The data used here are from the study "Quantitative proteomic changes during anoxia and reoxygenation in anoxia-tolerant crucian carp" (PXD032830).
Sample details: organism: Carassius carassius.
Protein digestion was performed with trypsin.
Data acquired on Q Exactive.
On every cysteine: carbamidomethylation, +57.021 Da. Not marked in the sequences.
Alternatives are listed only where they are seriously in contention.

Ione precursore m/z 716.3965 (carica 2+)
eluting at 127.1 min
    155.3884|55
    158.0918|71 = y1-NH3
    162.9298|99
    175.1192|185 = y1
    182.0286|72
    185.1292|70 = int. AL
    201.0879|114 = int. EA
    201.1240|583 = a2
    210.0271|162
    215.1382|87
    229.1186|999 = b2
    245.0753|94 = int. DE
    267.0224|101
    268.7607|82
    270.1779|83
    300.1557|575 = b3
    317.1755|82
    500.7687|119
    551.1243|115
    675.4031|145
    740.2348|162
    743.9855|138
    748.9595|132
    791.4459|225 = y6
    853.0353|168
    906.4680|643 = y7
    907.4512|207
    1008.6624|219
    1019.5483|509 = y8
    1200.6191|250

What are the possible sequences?
VEALLDEINFIR - 99%

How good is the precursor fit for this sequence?
+1.1 ppm, based on a calculated m/z of 716.3957.